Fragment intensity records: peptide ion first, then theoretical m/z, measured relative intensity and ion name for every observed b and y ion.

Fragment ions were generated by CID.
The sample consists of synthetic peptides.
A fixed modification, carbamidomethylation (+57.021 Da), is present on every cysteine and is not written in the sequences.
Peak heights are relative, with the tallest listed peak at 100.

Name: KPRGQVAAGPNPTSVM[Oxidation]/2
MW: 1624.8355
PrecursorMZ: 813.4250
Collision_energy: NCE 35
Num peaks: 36
226.155 1 b2
265.122 1 y2
352.154 1 y3
382.256 2 b3
404.743 1 b8++
433.254 1 b9++
439.278 1 b4
453.201 1 y4
550.254 25 y5
567.336 4 b5
587.328 2 b12++
637.852 20 b13++
664.297 4 y6
666.405 16 b6
681.368 25 b14++
700.851 2 y14++
730.902 100 b15++
737.442 17 b7
749.378 11 y15++
761.350 11 y7
808.479 7 b8
818.371 1 y8
865.500 12 b9
889.408 10 y9
960.445 8 y10
962.553 4 b10
1059.514 6 y11
1076.596 31 b11
1173.649 1 b12
1187.573 1 y12
1244.594 2 y13
1274.696 2 b13
1361.728 2 b14
1400.695 5 y14
1460.797 1 b15
1497.748 1 y15

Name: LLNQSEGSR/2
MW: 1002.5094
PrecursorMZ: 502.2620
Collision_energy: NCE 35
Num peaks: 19
175.119 1 y1
227.175 21 b2
262.151 2 y2
268.127 1 y5++
319.172 12 y3
332.156 1 y6++
341.218 7 b3
389.178 38 y7++
445.720 11 y8++
448.215 10 y4
469.277 10 b4
535.247 33 y5
556.309 4 b5
663.306 16 y6
685.352 4 b6
742.373 1 b7
777.349 100 y7
829.405 1 b8
890.433 4 y8

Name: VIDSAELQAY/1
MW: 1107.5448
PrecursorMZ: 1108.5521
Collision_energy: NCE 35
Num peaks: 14
328.187 1 b3
381.177 1 y3
415.219 1 b4
486.256 2 b5
494.261 2 y4
615.298 21 b6
623.304 3 y5
694.341 1 y6
728.383 34 b7
781.373 4 y7
856.441 57 b8
896.400 3 y8
927.478 100 b9
1009.484 1 y9

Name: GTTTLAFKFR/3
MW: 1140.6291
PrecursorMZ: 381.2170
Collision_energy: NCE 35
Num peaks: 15
159.076 10 b2
175.119 1 y1
299.179 2 y4++
322.187 3 y2
334.698 2 y5++
391.240 2 y6++
410.732 1 b8++
441.763 8 y7++
450.282 1 y3
474.256 1 b5
484.266 1 b9++
492.287 100 y8++
597.351 1 y4
668.388 1 y5
781.472 1 y6

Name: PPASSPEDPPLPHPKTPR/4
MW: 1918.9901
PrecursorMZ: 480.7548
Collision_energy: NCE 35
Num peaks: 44
167.776 1 y4+++
175.119 1 y1
187.113 1 y3++
195.113 1 b2
200.127 1 y5+++
251.161 1 y4++
266.150 1 b3
272.172 1 y2
278.164 1 y7+++
299.687 1 y5++
315.859 1 y8+++
348.210 1 y9+++
353.182 1 b4
368.217 1 y6++
373.219 2 y3
380.561 100 y10+++
416.743 3 y7++
418.903 28 y11+++
440.214 12 b5
473.285 4 y8++
494.268 2 y13+++
501.314 1 y4
521.811 34 y9++
523.279 3 y14+++
537.267 1 b6
552.290 1 y15+++
570.338 48 y10++
582.633 1 b17+++
598.367 2 y5
608.320 2 y17+++
627.851 17 y11++
666.309 9 b7
692.373 1 y12++
710.349 1 b14++
735.426 1 y6
740.899 1 y13++
774.396 1 b15++
781.336 25 b8
784.415 1 y14++
824.920 1 b16++
832.479 1 y7
863.450 1 y16++
873.446 1 b17++
878.389 1 b9

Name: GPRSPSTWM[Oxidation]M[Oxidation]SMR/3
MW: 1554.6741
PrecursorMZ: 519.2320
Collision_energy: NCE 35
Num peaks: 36
155.081 1 b2
156.095 1 b3++
175.119 12 y1
197.099 2 y3++
199.611 3 b4++
248.137 6 b5++
270.617 7 y4++
291.653 2 b6++
306.159 4 y2
311.183 4 b3
342.177 4 b7++
344.135 38 y5++
393.191 11 y3
398.215 8 b4
435.217 73 b8++
437.174 59 y6++
487.698 48 y7++
495.267 14 b5
508.735 83 b9++
531.214 4 y8++
540.227 91 y4
579.741 7 y9++
582.252 25 b10++
582.299 25 b6
623.257 11 y10++
625.768 7 b11++
683.347 42 b7
687.262 100 y5
691.289 20 b12++
701.307 6 y11++
749.834 3 y12++
869.426 14 b8
873.342 20 y6
974.389 1 y7
1016.462 1 b9
1061.421 1 y8

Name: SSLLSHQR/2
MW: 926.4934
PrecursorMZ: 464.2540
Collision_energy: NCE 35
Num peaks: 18
175.071 31 b2
175.119 31 y1
264.138 7 y4++
288.155 31 b3
303.178 40 y2
313.169 4 b6++
320.680 16 y5++
377.198 63 b7++
377.222 63 y6++
401.239 12 b4
440.236 39 y3
488.271 5 b5
527.268 100 y4
625.330 13 b6
640.353 54 y5
753.389 28 b7
753.437 28 y6
840.469 1 y7

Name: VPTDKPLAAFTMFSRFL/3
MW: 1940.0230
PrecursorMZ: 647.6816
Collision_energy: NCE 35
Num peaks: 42
197.128 2 b2
218.139 1 y3++
261.655 1 y4++
271.153 1 b5++
279.170 12 y2
298.176 1 b3
335.190 2 y5++
376.221 1 b7++
411.740 4 b8++
413.203 4 b4
435.271 18 y3
447.258 5 b9++
451.234 7 y7++
520.792 20 b10++
522.303 43 y4
524.768 7 y8++
541.298 7 b5
560.286 6 y9++
571.316 26 b11++
636.836 29 b12++
638.351 14 b6
652.347 3 y11++
669.372 90 y5
710.371 14 b13++
751.435 6 b7
753.887 13 b14++
764.921 3 y13++
800.412 44 y6
822.434 17 y14++
822.472 17 b8
831.937 100 b15++
872.958 23 y15++
893.509 12 b9
901.460 26 y7
905.471 76 b16++
921.485 11 y16++
1040.578 9 b10
1048.528 5 y8
1119.566 1 y9
1141.625 4 b11
1272.666 1 b12
1303.687 1 y11

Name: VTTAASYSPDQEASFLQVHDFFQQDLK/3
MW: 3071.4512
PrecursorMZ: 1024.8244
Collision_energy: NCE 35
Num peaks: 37
302.171 1 b3
316.174 1 y5++
373.208 1 b4
375.224 1 y3
444.245 2 b5
503.282 1 y4
520.756 1 y8++
531.277 1 b6
589.285 1 y9++
631.341 1 y5
638.820 1 y10++
694.341 3 b7
759.391 1 y12++
778.409 1 y6
781.373 3 b8
832.925 1 y13++
878.425 1 b9
925.478 1 y7
976.481 1 y16++
993.452 1 b10
1074.498 1 b20++
1121.511 1 b11
1148.032 12 b21++
1177.564 2 y9
1190.066 100 y20++
1250.554 1 b12
1276.632 1 y10
1321.591 1 b13
1349.625 1 b24++
1404.691 1 y11
1407.138 1 b25++
1463.680 1 b26++
1664.843 1 y13
1668.775 1 b16
1751.875 1 y14
1822.912 1 y15
1951.955 1 y16

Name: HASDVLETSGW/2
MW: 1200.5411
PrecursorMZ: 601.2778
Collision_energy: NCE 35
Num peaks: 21
205.097 41 y1
209.103 1 b2
262.119 37 y2
296.135 1 b3
312.161 3 b6++
349.151 23 y3
376.682 5 b7++
411.162 2 b4
427.206 9 b8++
450.198 85 y4
499.233 33 b10++
510.231 28 b5
579.241 79 y5
623.315 57 b6
692.325 32 y6
752.357 93 b7
791.393 3 y7
853.405 47 b8
906.420 2 y8
940.437 53 b9
997.458 100 b10

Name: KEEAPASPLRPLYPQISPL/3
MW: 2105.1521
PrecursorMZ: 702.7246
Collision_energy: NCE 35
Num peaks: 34
229.155 9 y2
258.145 1 b2
278.142 1 b5++
316.187 5 y3
357.177 1 b7++
387.187 1 b3
429.271 1 y4
458.225 1 b4
462.245 1 b9++
540.296 3 b10++
555.277 1 b5
557.329 1 y5
592.345 1 y10++
645.364 3 b12++
654.382 8 y6
713.346 1 b7
726.896 24 b13++
775.422 1 b14++
776.448 1 y14++
817.445 1 y7
824.975 1 y15++
839.452 6 b15++
860.493 1 y16++
895.994 37 b16++
923.483 1 b9
930.529 6 y8
939.510 100 b17++
988.036 1 b18++
989.536 2 y18++
1027.582 1 y9
1079.584 1 b10
1176.637 1 b11
1183.683 1 y10
1452.785 1 b13